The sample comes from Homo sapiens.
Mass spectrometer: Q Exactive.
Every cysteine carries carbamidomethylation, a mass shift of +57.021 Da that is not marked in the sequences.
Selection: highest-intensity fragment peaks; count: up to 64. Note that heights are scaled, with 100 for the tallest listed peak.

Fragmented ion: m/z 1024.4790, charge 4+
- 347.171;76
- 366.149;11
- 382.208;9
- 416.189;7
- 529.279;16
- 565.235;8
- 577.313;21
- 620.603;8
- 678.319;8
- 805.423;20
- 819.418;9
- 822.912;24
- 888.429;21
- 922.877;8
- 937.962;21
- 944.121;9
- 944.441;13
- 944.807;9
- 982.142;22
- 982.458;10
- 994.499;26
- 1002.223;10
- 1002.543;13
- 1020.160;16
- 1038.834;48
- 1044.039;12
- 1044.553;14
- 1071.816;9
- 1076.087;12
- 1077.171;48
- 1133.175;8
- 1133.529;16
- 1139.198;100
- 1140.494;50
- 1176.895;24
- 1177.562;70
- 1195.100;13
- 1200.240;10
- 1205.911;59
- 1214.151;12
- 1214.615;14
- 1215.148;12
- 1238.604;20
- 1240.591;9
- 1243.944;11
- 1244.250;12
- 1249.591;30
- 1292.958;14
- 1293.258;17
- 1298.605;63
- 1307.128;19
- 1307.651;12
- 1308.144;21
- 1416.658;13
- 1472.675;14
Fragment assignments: nothing assigned
Proposed peptides: none found